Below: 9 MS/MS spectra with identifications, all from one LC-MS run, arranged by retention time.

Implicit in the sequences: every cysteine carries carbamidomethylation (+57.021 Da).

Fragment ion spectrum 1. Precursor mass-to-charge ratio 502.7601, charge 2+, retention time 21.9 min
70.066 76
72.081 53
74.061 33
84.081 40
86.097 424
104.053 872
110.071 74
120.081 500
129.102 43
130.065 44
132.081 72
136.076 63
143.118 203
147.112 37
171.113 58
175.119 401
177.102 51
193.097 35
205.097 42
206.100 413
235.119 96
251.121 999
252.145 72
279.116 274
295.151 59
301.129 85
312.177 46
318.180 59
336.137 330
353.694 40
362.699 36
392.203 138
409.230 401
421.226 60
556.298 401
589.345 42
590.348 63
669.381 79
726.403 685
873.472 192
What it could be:
#1 MFGIFPHR 0.99
Modified residues: none
Molecular formula: C48H69N13O9S
Matched intensity: 84%
Ions assigned:
m/z 70.066: immonium P
m/z 86.097: immonium L/I
m/z 104.053: immonium M
m/z 110.071: immonium H
m/z 120.081: immonium F
m/z 143.118: int GI-CO
m/z 171.113: int GI
m/z 175.119: y1
m/z 177.102: int FG-CO
m/z 205.097: int FG
m/z 235.119: int PH
m/z 251.121: a2
m/z 279.116: b2
m/z 295.151: y2-NH3
m/z 312.177: y2
m/z 318.180: int FGI
m/z 336.137: b3
m/z 392.203: y3-NH3
m/z 409.230: y3
m/z 556.298: y4
m/z 669.381: y5
m/z 726.403: y6
m/z 873.472: y7

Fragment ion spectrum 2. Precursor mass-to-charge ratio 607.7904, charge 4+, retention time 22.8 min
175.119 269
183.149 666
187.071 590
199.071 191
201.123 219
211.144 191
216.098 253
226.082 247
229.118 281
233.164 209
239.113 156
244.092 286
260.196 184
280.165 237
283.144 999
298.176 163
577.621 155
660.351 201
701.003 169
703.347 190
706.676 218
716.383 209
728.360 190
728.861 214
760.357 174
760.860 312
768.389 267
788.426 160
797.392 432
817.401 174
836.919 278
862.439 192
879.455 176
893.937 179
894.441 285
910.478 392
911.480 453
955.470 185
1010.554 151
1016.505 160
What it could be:
#1 YFTNETHTDLTDRLCEATLK 0.90
Modified residues: only the fixed ones
Molecular formula: C104H162N28O37S
Matched intensity: 22%
Ions assigned:
m/z 260.196: y2
m/z 283.144: a2
m/z 660.351: y11^2
m/z 703.347: y6-H2O
m/z 706.676: y18^3
m/z 768.389: y13^2
m/z 836.919: y14^2

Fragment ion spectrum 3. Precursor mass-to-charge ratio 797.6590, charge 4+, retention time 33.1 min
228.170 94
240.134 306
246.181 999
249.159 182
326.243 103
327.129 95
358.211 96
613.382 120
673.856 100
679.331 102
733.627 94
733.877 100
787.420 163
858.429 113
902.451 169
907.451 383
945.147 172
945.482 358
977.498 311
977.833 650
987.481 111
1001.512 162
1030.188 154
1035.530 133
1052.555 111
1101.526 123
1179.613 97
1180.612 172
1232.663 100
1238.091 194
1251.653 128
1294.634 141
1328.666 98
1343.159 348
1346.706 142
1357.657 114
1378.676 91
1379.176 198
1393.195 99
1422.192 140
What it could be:
#1 VSAPLFVRPETGMNDNLNGVERPVSFDVK 0.90
Modified residues: none
Molecular formula: C140H223N39O44S
Matched intensity: 58%
Ions assigned:
m/z 228.170: y2-H2O
m/z 240.134: b3-H2O
m/z 246.181: y2
m/z 358.211: int PLF
m/z 613.382: int PLFVR
m/z 673.856: y12^2
m/z 787.420: y14^2
m/z 858.429: y23^3
m/z 907.451: y24^3
m/z 945.147: y25^3
m/z 945.482: y25^3 isotope
m/z 977.498: y26^3
m/z 977.833: y26^3 isotope
m/z 987.481: y18-NH3^2
m/z 1030.188: y28^3
m/z 1232.663: y11
m/z 1346.706: y12

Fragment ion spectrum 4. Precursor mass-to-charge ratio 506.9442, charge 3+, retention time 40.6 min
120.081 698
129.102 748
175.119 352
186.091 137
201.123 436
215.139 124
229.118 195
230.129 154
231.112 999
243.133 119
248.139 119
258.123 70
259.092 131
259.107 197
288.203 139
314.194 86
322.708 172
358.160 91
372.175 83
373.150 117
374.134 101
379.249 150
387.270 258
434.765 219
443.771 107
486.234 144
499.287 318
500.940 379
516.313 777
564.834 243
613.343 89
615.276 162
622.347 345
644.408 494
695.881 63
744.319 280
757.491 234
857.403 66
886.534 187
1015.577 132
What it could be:
#1 QFDLEELKEVLR 0.99
Modified residues: none
Molecular formula: C68H111N17O22
Matched intensity: 79%
Ions assigned:
m/z 120.081: immonium F
m/z 175.119: y1
m/z 201.123: int DL-CO
m/z 215.139: int LE-CO
m/z 229.118: int DL
m/z 243.133: int LE
m/z 248.139: a2
m/z 258.123: b2-H2O
m/z 259.092: int EE
m/z 259.107: b2-NH3
m/z 288.203: y2
m/z 314.194: y5-NH3^2
m/z 322.708: y5^2
m/z 358.160: int DLE
m/z 372.175: int LEE
m/z 373.150: b3-H2O
m/z 374.134: b3-NH3
m/z 379.249: y6^2
m/z 387.270: y3
m/z 434.765: y7-H2O^2
m/z 443.771: y7^2
m/z 486.234: b4-H2O
m/z 499.287: y4-NH3
m/z 500.940: parent-H2O^3
m/z 516.313: y4
m/z 564.834: y9^2
m/z 613.343: y10-H2O^2
m/z 615.276: b5-H2O
m/z 622.347: y10^2
m/z 644.408: y5
m/z 695.881: y11^2
m/z 744.319: b6-H2O
m/z 757.491: y6
m/z 857.403: b7-H2O
m/z 886.534: y7
m/z 1015.577: y8

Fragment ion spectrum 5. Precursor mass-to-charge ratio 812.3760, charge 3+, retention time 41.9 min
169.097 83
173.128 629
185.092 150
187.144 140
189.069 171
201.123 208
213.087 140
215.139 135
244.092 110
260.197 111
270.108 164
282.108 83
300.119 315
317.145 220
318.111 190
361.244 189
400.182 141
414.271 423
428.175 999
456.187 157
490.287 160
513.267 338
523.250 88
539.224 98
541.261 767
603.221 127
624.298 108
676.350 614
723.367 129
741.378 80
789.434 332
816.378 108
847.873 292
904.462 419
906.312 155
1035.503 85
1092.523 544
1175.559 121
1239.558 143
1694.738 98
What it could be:
#1 TVPSDQIPDGWM[+15.9949]GMDIGEETIK 0.99
Modified residues: oxidation on M12
Molecular formula: C104H163N25O38S2
Matched intensity: 80%
Ions assigned:
m/z 173.128: a2
m/z 185.092: int PS
m/z 187.144: int TI-CO
m/z 189.069: int GM
m/z 201.123: b2
m/z 213.087: int PD
m/z 215.139: int TI
m/z 244.092: int DQ
m/z 260.197: y2
m/z 270.108: int PDG
m/z 282.108: int PSD-H2O
m/z 300.119: int PSD
m/z 361.244: y3
m/z 428.175: int PSDQ
m/z 456.187: int PDGW
m/z 490.287: y4
m/z 541.261: int PSDQI
m/z 603.221: int PDGWM[+15.9949]
m/z 676.350: y6
m/z 723.367: b7-H2O
m/z 741.378: b7
m/z 789.434: y7
m/z 847.873: y15^2
m/z 904.462: y8
m/z 1035.503: y9
m/z 1092.523: y10
m/z 1175.559: y11-CH4SO
m/z 1239.558: y11
m/z 1694.738: y15

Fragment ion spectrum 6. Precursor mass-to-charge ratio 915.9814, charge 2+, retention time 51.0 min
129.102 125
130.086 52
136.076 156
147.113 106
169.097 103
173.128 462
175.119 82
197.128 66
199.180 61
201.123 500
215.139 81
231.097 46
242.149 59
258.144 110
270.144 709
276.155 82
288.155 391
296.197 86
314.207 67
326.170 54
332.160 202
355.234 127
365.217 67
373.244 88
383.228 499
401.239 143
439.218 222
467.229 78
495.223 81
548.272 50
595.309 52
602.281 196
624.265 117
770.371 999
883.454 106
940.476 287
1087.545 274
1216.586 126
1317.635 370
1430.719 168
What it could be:
#1 SLSIITEFGLPAYYEK 0.99
Modified residues: none
Molecular formula: C87H131N17O26
Matched intensity: 92%
Ions assigned:
m/z 129.102: y1-H2O
m/z 130.086: y1-NH3
m/z 136.076: immonium Y
m/z 147.113: y1
m/z 169.097: int PA
m/z 173.128: a2
m/z 197.128: int IT-H2O
m/z 201.123: b2
m/z 215.139: int IT
m/z 231.097: int TE
m/z 258.144: y2-H2O
m/z 270.144: b3-H2O
m/z 276.155: y2
m/z 288.155: b3
m/z 296.197: int LSI-H2O
m/z 314.207: int LSI
m/z 332.160: int PAY
m/z 373.244: a4
m/z 383.228: b4-H2O
m/z 401.239: b4
m/z 439.218: y3
m/z 495.223: int PAYY
m/z 602.281: y4
m/z 624.265: int PAYYE
m/z 770.371: y6
m/z 883.454: y7
m/z 940.476: y8
m/z 1087.545: y9
m/z 1216.586: y10
m/z 1317.635: y11
m/z 1430.719: y12

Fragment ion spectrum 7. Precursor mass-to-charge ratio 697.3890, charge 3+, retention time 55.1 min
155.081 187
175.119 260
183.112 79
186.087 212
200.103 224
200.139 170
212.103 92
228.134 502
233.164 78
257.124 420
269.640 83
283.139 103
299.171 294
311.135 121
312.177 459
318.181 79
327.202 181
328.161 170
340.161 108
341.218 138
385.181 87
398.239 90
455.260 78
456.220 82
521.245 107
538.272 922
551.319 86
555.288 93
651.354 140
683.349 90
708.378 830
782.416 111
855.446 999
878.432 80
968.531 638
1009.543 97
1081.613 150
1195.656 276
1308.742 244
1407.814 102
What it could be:
#1 GAAGQAVQVLNILFGLPEHR 0.99
Modified residues: none
Molecular formula: C94H152N28O26
Matched intensity: 90%
Ions assigned:
m/z 175.119: y1
m/z 186.087: int GQ
m/z 200.103: b3
m/z 200.139: int VQ-CO
m/z 228.134: int VQ
m/z 257.124: b4
m/z 269.640: y4^2
m/z 299.171: int QAV
m/z 312.177: y2
m/z 318.181: int LFG
m/z 327.202: int VQV
m/z 328.161: int AAGQ
m/z 341.218: int QVL
m/z 385.181: b5
m/z 398.239: int AVQV
m/z 455.260: int QVLN
m/z 456.220: b6
m/z 521.245: y4-NH3
m/z 538.272: y4
m/z 555.288: b7
m/z 651.354: y5
m/z 683.349: b8
m/z 708.378: y6
m/z 782.416: b9
m/z 855.446: y7
m/z 968.531: y8
m/z 1009.543: b11
m/z 1081.613: y9
m/z 1195.656: y10
m/z 1308.742: y11
m/z 1407.814: y12

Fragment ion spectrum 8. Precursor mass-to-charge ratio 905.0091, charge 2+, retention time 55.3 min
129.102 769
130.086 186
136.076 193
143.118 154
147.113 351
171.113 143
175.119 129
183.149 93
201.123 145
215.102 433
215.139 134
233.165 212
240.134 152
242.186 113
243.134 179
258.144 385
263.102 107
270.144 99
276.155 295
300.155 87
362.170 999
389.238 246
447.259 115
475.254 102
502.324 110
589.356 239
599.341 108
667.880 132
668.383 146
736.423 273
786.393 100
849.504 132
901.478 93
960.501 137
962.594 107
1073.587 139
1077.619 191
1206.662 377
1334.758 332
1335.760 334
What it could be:
#1 VDFIKEDLIFSLLEK 0.99
Modified residues: none
Molecular formula: C86H137N17O25
Matched intensity: 82%
Ions assigned:
m/z 129.102: y1-H2O
m/z 130.086: y1-NH3
m/z 147.113: y1
m/z 201.123: int SL
m/z 215.102: b2
m/z 215.139: int LE-CO
m/z 242.186: int IK
m/z 243.134: int LE
m/z 258.144: y2-H2O
m/z 263.102: int DF
m/z 276.155: y2
m/z 362.170: b3
m/z 389.238: y3
m/z 447.259: a4
m/z 475.254: b4
m/z 502.324: y4
m/z 589.356: y5
m/z 667.880: y11^2
m/z 668.383: y11^2 isotope
m/z 736.423: y6
m/z 849.504: y7
m/z 960.501: b8
m/z 962.594: y8
m/z 1073.587: b9
m/z 1077.619: y9
m/z 1206.662: y10
m/z 1334.758: y11
m/z 1335.760: y11 isotope

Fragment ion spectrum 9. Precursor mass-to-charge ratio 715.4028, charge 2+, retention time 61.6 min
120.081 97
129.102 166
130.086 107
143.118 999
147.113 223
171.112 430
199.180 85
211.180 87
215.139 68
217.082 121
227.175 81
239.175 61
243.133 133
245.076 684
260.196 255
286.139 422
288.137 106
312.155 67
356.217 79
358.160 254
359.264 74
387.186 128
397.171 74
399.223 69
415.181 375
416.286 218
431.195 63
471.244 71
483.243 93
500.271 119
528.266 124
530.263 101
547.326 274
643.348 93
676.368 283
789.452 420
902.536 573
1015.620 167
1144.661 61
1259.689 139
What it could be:
#1 GIDEILLEMGVLK 0.99
Modified residues: none
Molecular formula: C64H112N14O20S
Matched intensity: 92%
Ions assigned:
m/z 129.102: y1-H2O
m/z 130.086: y1-NH3
m/z 143.118: a2
m/z 147.113: y1
m/z 171.112: b2
m/z 199.180: int IL-CO
m/z 215.139: int EI-CO
m/z 217.082: int DE-CO
m/z 227.175: int IL
m/z 243.133: int EI
m/z 245.076: int DE
m/z 260.196: y2
m/z 286.139: b3
m/z 288.137: int MGV
m/z 356.217: int EIL
m/z 358.160: int IDE
m/z 359.264: y3
m/z 387.186: a4
m/z 397.171: b4-H2O
m/z 415.181: b4
m/z 416.286: y4
m/z 431.195: int LEMG
m/z 471.244: int IDEI
m/z 500.271: a5
m/z 528.266: b5
m/z 547.326: y5
m/z 676.368: y6
m/z 789.452: y7
m/z 902.536: y8
m/z 1015.620: y9
m/z 1144.661: y10
m/z 1259.689: y11

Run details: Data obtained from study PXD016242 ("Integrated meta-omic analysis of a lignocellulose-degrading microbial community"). Sample conditions: organism: SEM1b microbial consortium (Ruminiclostridium thermocellum, Coprothermobacter proteolyticus, Methanothermobacter thermautotrophicus and others); material: cells from culture; medium: spruce cellulose medium; time: 13 h. Proteins were cut into peptides with trypsin. Fragment spectra were generated by HCD and measured on Q Exactive.